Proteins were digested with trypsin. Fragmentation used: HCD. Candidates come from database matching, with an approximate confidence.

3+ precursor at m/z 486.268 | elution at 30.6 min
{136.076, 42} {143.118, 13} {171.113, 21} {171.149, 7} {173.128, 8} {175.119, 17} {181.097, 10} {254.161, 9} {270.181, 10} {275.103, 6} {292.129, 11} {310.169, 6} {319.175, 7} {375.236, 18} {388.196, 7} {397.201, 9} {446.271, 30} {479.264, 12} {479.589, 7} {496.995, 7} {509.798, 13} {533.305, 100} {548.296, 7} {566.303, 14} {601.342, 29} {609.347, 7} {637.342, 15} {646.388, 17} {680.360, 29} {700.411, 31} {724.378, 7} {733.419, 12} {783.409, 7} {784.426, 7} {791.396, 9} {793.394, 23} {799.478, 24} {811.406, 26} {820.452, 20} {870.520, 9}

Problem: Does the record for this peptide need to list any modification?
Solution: The answer is no.

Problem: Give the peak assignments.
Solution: y1 (175.119), y3 (375.236), y4 (446.271), y5 (533.305), y6 (646.388), y7 (733.419), y8 (820.452), b2 (254.161), b5 (566.303), b6 (637.342), b6²⁺ (319.175), b7 (724.378), b8 (811.406), b5-H2O (548.296), b6-H2O²⁺ (310.169), b8-H2O (793.394), b8-H2O²⁺ (397.201), a6 (609.347), a8 (783.409)

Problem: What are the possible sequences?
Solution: RPPQSASSLSASLR
Match probability: 99%

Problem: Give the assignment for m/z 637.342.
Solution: The peak at m/z 637.342 is b6: the first 6 residues (RPPQSA), charge 1+.

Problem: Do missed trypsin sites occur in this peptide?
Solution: There are none.

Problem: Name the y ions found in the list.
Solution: y1, y3, y4, y5, y6, y7 and y8.